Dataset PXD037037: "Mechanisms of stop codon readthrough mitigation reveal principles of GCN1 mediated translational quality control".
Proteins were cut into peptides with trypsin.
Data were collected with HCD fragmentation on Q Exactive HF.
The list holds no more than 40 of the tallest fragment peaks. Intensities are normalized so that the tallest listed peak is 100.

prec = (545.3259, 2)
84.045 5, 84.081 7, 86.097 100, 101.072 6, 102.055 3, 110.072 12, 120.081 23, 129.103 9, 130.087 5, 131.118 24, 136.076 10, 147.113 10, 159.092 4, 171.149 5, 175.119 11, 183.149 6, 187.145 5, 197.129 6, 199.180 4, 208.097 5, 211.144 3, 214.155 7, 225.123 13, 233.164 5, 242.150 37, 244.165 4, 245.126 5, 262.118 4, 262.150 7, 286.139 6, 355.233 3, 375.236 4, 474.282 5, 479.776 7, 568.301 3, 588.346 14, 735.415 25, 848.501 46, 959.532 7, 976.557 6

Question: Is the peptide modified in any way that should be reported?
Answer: No, none.

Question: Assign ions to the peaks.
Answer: 175.119 (y1), 262.150 (y2), 375.236 (y3), 588.346 (y5), 735.415 (y6), 848.501 (y7), 976.557 (y8), 242.150 (b2), 355.233 (b3), 245.126 (y2-NH3), 959.532 (y8-NH3), 479.776 (y8-H2O^2), 225.123 (b2-NH3), 214.155 (a2), 262.118 (int(FN)), 84.045 (immonium Q-NH3), 86.097 (immonium L/I), 101.072 (immonium Q), 120.081 (immonium F)

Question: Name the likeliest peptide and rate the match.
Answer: IQLFNVISR [high, 99%]

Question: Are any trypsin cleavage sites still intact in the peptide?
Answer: The peptide contains none.

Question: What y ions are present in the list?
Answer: y1, y2, y3, y5, y6, y7 and y8.

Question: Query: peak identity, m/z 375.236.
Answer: It is y3 at m/z 375.236: the last 3 residues (ISR), charge 1+.

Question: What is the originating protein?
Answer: Protein containing ALS2cr12 (ALS2CR12) signature (ddn-1, Q95Q93, Caenorhabditis elegans), residues 350 to 358.